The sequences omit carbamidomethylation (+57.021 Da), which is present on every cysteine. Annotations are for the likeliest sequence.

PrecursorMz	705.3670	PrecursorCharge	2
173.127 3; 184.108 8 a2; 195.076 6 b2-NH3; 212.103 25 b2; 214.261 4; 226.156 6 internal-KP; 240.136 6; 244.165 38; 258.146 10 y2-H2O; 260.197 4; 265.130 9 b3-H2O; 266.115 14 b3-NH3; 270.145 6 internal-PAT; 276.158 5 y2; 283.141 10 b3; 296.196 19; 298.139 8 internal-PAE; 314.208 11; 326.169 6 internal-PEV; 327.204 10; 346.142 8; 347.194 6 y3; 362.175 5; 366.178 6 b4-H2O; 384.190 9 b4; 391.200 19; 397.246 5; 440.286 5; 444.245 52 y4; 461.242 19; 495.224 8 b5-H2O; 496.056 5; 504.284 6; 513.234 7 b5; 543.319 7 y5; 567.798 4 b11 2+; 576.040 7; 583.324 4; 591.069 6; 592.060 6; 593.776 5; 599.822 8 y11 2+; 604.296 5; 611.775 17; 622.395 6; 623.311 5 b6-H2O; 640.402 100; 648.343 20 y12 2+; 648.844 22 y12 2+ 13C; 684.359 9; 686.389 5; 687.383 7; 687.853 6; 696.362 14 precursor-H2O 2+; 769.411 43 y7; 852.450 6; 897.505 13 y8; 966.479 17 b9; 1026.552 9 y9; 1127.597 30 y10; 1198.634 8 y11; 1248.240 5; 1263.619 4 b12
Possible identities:
1. NPATEKPEVPAEK, probability 0.99
Chemical formula: C61H100N16O22
Error: -0.3 ppm
Bond coverage: 11 of 12

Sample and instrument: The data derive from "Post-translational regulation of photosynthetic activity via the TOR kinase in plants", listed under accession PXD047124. Species: Nicotiana benthamiana. Protease used: trypsin. Fragmentation by HCD; spectra measured on Q Exactive.